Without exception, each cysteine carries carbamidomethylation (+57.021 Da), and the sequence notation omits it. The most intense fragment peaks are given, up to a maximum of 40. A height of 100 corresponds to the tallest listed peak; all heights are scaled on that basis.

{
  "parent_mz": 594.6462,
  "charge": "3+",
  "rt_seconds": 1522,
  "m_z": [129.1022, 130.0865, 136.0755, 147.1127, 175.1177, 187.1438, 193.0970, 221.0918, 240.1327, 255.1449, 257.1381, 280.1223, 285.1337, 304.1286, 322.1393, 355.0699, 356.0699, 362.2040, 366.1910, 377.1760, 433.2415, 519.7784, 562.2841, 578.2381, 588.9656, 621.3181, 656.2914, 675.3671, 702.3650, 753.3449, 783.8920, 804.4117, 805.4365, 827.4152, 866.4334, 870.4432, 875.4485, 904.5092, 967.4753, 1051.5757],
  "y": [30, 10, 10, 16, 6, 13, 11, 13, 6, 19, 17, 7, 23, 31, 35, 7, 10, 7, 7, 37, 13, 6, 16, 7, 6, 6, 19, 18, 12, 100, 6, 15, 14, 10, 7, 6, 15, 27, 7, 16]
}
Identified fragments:
mz,ion
129.1022,y1-H2O
130.0865,y1-NH3
136.0755,imm(Y)
147.1127,y1
519.7784,y9²⁺
588.9656,p-NH3³⁺
702.3650,y12²⁺
783.8920,y13²⁺
827.4152,y14²⁺
Assignment: KSYHIDADRVVYSTK (fairly high, 90%)
PTMs: none; Error: +3.3 ppm; Explained intensity: 17%; Bonds covered: 5 of 14; From protein: AMP deaminase 1 (Ampd1, Q3V1D3)
Likely also present: GYTLPPHCSR/2 at m/z 594.28, with y1 175.1177, b2 221.0918, b3 322.1393, y5 656.2914, y6 753.3449, y8 967.4753

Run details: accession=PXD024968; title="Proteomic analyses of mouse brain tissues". Sample species: Mus musculus. The digesting enzyme was trypsin. Run on Q Exactive HF, fragmented with HCD.